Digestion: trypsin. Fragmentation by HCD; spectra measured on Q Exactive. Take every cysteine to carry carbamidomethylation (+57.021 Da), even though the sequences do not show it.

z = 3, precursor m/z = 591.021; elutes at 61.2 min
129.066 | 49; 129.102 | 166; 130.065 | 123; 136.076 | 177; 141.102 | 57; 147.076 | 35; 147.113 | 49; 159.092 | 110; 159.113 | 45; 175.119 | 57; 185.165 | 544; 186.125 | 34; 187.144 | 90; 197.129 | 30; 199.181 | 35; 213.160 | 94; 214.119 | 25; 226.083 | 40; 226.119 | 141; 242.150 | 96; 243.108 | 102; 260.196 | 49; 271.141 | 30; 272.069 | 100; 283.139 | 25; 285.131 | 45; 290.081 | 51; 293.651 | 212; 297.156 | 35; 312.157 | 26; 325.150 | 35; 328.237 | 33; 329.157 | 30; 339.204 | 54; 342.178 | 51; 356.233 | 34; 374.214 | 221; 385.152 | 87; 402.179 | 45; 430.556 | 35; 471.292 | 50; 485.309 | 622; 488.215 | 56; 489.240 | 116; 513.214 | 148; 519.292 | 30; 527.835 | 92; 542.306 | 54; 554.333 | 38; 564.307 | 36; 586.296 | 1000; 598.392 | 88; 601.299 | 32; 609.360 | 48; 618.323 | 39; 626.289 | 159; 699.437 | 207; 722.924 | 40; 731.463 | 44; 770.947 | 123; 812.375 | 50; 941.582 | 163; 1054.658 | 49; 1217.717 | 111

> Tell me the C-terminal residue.
K (lysine).

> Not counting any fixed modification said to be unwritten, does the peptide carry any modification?
Modified: yes (a diglycine remnant of ubiquitin on K8).

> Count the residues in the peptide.
It contains 14 residues.

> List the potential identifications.
* VIQNVYLK[GG]TLPQLK, probability 99%

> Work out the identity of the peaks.
485.309  y4
185.165  a2
699.437  y6
136.076  imm(Y)
129.102  y1-H2O
941.582  y7
770.947  y12-H2O^2
1217.717  y9
213.160  b2
527.835  y8^2
598.392  y5
339.204  int(LPQ)
342.178  int(QNV)
471.292  y7^2
1054.658  y8
260.196  y2
147.113  y1
609.360  y9^2
554.333  b5
519.292  int(YLK[GG])

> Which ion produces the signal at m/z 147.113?
The peak at m/z 147.113 is y1: the last residue (K), charge 1+.